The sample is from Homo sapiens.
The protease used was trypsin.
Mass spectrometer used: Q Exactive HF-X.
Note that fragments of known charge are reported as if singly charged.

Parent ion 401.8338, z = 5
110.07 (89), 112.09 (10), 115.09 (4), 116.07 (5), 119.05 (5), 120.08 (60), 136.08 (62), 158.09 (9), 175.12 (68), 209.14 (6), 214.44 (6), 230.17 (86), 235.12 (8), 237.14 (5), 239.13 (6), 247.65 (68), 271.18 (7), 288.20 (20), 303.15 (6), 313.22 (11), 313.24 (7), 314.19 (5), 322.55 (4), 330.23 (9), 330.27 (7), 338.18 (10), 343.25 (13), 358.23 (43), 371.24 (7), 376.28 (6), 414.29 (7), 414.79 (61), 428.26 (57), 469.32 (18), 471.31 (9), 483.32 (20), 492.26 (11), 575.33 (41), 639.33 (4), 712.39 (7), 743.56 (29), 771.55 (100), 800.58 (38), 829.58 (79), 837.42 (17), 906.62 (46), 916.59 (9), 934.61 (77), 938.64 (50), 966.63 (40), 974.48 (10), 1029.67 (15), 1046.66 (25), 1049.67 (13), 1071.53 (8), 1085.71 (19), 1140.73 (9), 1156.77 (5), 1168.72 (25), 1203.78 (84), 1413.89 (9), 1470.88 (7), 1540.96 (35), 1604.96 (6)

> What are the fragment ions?
* 175.12 = y1
* 247.65 = y3^2
* 837.42 = y6
* 974.48 = y7
* 1071.53 = y8
* 343.25 = b1
* 414.29 = b2
* 771.55 = b3
* 934.61 = b4
* 1168.72 = b6
* 158.09 = y1-17
* 314.19 = y2-17
* 239.13 = y3-17^2
* 743.56 = a3
* 906.62 = a4
* 1140.73 = a6
* 110.07 = imm. H
* 112.09 = imm. R-17
* 136.08 = imm. Y
* 230.17 = tag ion

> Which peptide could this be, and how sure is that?
[TMT6plex]-IAK[TMT6plex]YPHVEDYRR, probability 99%